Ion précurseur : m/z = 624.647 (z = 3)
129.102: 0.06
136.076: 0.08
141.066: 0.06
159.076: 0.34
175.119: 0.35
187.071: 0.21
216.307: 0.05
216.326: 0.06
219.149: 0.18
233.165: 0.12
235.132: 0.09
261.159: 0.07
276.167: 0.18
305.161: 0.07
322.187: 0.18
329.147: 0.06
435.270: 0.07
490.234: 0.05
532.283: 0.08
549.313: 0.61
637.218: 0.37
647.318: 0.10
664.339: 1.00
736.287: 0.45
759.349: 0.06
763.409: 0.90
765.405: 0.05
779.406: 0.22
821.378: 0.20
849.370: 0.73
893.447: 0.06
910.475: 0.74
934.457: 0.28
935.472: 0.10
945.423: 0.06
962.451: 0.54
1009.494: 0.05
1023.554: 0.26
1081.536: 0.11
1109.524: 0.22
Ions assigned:
664.339 y_5
763.409 y_6
910.475 y_7
849.370 b_8
549.313 y_4
962.451 b_9
736.287 b_7
637.218 b_6
175.119 y_1
159.076 a_2
934.457 a_9
1023.554 y_8
1109.524 b_10
779.406 y_13(2+)
187.071 b_2
821.378 a_8
322.187 y_2
233.165 int(LF-28)
647.318 y_5-17
532.283 y_4-17
435.270 y_3
261.159 int(LF)
305.161 y_2-17
893.447 y_7-17
329.147 int(VDN)
945.423 b_9-17
Peptide call: DAQGQDVLLFVDNIFR with a sodium ion in place of a proton (+21.982 Da); the site is not settled, 0.90
Precursor neutral mass: 1870.919 Da

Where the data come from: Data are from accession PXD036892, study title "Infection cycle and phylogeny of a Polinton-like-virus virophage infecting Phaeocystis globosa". Experimental condition: method: Q Exactive HF. Protease: trypsin. Fragmentation technique: HCD.